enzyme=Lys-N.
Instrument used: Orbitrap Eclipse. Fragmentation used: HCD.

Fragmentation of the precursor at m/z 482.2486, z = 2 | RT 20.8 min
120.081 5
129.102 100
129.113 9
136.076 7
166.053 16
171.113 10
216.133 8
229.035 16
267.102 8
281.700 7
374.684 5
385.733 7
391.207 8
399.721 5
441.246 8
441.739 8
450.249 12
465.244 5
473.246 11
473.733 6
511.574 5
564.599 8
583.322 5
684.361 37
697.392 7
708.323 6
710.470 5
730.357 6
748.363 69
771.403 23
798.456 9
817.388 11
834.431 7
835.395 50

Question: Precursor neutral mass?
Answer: The value is 962.483 Da, the product of (m/z − 1.00728) and 2.

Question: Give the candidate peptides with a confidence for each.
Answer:
* KSPREVTM[Oxidation] (firm, 99%)

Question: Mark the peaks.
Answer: 129.11 is imm. R | 166.05 is y1 | 216.13 is b2 | 267.10 is y2 | 374.68 is y6^2 | 391.21 is b7-17^2 | 399.72 is b7^2 | 450.25 is precursor-64^2 | 473.25 is precursor-18^2 | 473.73 is precursor-17^2 | 684.36 is y6-64 | 697.39 is b6 | 730.36 is y6-18 | 748.36 is y6 | 798.46 is b7 | 817.39 is y7-18 | 835.40 is y7

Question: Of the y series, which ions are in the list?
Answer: y1, y2, y6 and y7.